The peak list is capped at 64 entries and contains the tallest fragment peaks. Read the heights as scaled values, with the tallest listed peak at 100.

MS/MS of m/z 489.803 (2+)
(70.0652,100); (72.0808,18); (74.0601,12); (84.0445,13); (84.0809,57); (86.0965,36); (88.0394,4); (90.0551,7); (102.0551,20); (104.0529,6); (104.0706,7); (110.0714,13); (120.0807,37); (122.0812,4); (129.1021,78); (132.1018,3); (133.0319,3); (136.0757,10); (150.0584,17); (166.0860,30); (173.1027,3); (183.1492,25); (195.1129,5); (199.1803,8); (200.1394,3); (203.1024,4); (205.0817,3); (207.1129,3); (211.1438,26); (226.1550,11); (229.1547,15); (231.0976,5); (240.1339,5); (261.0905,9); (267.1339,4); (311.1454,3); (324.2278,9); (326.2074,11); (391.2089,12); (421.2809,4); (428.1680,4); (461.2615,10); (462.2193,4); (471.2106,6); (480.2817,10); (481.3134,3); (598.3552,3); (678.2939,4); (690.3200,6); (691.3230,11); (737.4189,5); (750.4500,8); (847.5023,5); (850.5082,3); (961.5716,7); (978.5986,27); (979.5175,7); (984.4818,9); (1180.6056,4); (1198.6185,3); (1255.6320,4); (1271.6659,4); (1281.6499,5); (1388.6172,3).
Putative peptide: KLKEPGPPL
Conf.: almost certain, 99%
Modified residues: none | Formula: C46H79N11O12 | Cleavages seen: 6 of 8 | From protein: Male-specific lethal 1 homolog (MSL1, Q68DK7) | Organism: Homo sapiens | Neutral mass: 977.591 Da
Peak assignments:
| m/z | ion |
|---|---|
| 70.0652 | Imm-P |
| 84.0809 | Imm-K-NH3 |
| 86.0965 | Imm-L/I |
| 978.5986 | precursor |
| 211.1438 | y2-H2O |
| 102.0551 | Imm-E |
| 229.1547 | y2 |
| 84.0445 | Imm-E-H2O |
| 326.2074 | y3 |
| 480.2817 | y5 |
| 750.4500 | b7 |
| 847.5023 | b8 |
| 737.4189 | y7 |
| 481.3134 | b4-H2O |
| 850.5082 | y8 |
| 132.1018 | y1 |

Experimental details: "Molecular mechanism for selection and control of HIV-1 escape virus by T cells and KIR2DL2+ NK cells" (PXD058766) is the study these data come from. Organisms in this study: Homo sapiens and Human immunodeficiency virus 1. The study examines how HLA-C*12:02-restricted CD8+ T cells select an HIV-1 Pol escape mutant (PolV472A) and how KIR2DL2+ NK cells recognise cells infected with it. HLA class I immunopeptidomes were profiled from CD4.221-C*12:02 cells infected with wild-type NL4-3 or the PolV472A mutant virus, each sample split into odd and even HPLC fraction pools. Recorded for this sample: strain: CD4.221-C*12:02; material: B lymphoblastoid cells; treatment: HIV-1 NL4-3 PolV472A infection; genotype: virus Pol V472A mutant; time: 3 days post infection; extract: HLA class I peptides (W6/32 immunoprecipitation); fraction: odd fraction pool. The analysis was done without digesting the sample with a protease. Data acquired on Q Exactive HF.